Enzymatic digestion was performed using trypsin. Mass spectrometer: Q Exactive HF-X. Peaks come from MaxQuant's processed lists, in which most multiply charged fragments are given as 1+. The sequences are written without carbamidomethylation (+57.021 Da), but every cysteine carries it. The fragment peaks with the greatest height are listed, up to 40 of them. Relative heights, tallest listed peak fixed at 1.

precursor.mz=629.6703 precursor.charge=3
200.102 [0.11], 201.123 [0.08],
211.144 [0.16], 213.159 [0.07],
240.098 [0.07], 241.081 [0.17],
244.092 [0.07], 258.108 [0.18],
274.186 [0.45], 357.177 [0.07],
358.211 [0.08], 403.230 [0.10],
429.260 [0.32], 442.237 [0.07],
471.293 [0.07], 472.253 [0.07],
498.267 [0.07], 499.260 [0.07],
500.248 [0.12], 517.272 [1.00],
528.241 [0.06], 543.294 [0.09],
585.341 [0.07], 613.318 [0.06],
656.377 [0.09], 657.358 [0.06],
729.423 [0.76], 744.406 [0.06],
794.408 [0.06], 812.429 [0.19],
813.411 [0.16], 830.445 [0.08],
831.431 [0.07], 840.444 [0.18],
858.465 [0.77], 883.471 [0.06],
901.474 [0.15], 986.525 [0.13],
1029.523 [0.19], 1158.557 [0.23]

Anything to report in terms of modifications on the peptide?
No, none to report.

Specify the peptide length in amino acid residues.
Length: 17 residues.

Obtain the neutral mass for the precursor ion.
Taking the proton mass 1.00728 off the m/z and then multiplying by 3 gives 1885.989 Da.

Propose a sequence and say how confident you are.
#1 LPLFNASSAQEVLNEVR, probability 0.99

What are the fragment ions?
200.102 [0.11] [AQ internal], 201.123 [0.08] [?],
211.144 [0.16] [b2], 213.159 [0.07] [VL internal],
240.098 [0.07] [QE-H2O internal], 241.081 [0.17] [?],
244.092 [0.07] [NE internal], 258.108 [0.18] [QE internal],
274.186 [0.45] [y2], 357.177 [0.07] [QEV internal],
358.211 [0.08] [PLF internal], 403.230 [0.10] [y3],
429.260 [0.32] [?], 442.237 [0.07] [?],
471.293 [0.07] [b4], 472.253 [0.07] [PLFN internal],
498.267 [0.07] [?], 499.260 [0.07] [y4-H2O],
500.248 [0.12] [y4-NH3], 517.272 [1.00] [y4],
528.241 [0.06] [?], 543.294 [0.09] [PLFNA internal],
585.341 [0.07] [b5], 613.318 [0.06] [?],
656.377 [0.09] [b6], 657.358 [0.06] [?],
729.423 [0.76] [y6], 744.406 [0.06] [?],
794.408 [0.06] [?], 812.429 [0.19] [b8-H2O],
813.411 [0.16] [b8-NH3], 830.445 [0.08] [b8],
831.431 [0.07] [?], 840.444 [0.18] [y7-H2O],
858.465 [0.77] [y7], 883.471 [0.06] [b9-H2O],
901.474 [0.15] [b9], 986.525 [0.13] [y8],
1029.523 [0.19] [b10], 1158.557 [0.23] [?]